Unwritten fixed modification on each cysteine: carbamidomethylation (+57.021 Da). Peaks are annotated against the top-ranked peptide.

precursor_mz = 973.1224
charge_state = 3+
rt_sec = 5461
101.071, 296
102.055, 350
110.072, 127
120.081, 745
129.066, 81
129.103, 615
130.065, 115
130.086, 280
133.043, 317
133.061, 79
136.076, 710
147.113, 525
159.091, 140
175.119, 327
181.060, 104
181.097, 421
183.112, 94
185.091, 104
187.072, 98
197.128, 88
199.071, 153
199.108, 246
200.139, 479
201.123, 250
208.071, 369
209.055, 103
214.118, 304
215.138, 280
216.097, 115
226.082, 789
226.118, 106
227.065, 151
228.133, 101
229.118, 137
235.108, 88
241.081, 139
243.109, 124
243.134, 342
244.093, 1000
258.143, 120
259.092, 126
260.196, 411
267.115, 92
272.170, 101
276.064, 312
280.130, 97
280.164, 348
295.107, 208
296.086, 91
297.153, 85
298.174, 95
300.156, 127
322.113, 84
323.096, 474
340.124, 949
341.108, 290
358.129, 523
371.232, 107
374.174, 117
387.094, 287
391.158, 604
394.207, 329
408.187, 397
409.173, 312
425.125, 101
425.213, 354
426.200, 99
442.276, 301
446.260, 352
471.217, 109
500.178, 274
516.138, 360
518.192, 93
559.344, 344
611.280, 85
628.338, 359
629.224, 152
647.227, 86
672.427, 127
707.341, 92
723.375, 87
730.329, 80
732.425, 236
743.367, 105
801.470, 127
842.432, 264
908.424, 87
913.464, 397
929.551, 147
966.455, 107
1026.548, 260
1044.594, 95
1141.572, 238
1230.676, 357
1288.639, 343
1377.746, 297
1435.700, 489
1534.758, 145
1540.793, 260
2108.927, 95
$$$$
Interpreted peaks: 147.113 -> y1, 260.196 -> y2, 446.260 -> y4, 559.344 -> y5, 672.427 -> y6, 801.470 -> y7, 929.551 -> y8, 1044.594 -> y9, 1230.676 -> y11, 1377.746 -> y12, 244.093 -> b2, 358.129 -> b3, 471.217 -> b4, 129.103 -> y1-H2O, 130.086 -> y1-NH3, 371.232 -> y3-H2O, 226.082 -> b2-H2O, 227.065 -> b2-NH3, 340.124 -> b3-H2O, 341.108 -> b3-NH3, 102.055 -> a1, 216.097 -> a2, 300.156 -> internal LGE, 374.174 -> internal LEM, 518.192 -> internal ECDL, 120.081 -> immonium F, 133.043 -> immonium C(cam), 136.076 -> immonium Y
Likeliest peptide: ENNIEECDLEMYFSVDKEILGEIK (99%)
Mods: only the fixed ones; Matched intensity: 41%; Cleavages seen: 13 of 23; From protein: E3 ubiquitin-protein ligase Itchy homolog (ITCH, Q96J02); Taxon: Homo sapiens; Observed mass: 2916.345 Da

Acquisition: The sample was obtained from Homo sapiens. Conditions of this sample: strain: SW480; material: cells; health: colon carcinoma; treatment: KP1339; extract: cytoplasmic fraction; method: Q Exactive shotgun proteomics. The protease here was trypsin. Fragment ions were generated by HCD.